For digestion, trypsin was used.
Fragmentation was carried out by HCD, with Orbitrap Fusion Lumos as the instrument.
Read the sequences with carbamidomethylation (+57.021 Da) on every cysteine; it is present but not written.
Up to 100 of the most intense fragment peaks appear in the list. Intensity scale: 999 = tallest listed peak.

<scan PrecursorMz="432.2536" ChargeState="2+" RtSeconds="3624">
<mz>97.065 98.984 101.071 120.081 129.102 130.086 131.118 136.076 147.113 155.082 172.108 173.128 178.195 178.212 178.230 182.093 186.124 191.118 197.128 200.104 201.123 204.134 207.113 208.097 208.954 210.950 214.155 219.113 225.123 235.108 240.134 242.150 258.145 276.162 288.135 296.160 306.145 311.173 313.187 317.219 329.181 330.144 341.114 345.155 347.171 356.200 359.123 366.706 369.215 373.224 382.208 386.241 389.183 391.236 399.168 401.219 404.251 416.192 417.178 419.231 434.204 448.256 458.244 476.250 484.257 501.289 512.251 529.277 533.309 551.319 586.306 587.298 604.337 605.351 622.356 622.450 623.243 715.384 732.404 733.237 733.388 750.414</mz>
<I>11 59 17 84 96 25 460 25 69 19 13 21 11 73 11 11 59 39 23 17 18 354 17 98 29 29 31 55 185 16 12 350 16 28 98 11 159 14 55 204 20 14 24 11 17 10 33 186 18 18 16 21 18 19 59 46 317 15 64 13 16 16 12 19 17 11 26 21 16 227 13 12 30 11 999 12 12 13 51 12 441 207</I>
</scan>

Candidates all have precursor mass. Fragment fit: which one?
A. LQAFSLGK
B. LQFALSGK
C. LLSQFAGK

A, namely LQAFSLGK.

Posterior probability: 0.99
Annotation: 101.071 -> imm Q; 120.081 -> imm F; 129.102 -> y1-H2O; 130.086 -> y1-NH3; 147.113 -> y1; 172.108 -> int(QA-CO); 173.128 -> int(SL-CO); 186.124 -> y2-H2O; 191.118 -> int(AF-CO); 200.104 -> int(QA); 201.123 -> int(SL); 204.134 -> y2; 207.113 -> int(FS-CO); 214.155 -> a2; 219.113 -> int(AF); 225.123 -> b2-NH3; 235.108 -> int(FS); 240.134 -> int(SLG-H2O); 242.150 -> b2; 258.145 -> int(SLG); 276.162 -> y5++; 288.135 -> int(AFS-H2O); 296.160 -> b3-NH3; 306.145 -> int(AFS); 313.187 -> b3; 317.219 -> y3; 347.171 -> int(QAF); 366.706 -> y7-H2O++; 386.241 -> y4-H2O; 404.251 -> y4; 419.231 -> int(AFSL); 434.204 -> int(QAFS); 529.277 -> b5-H2O; 533.309 -> y5-H2O; 551.319 -> y5; 622.356 -> y6; 732.404 -> y7-H2O; 733.388 -> y7-NH3; 750.414 -> y7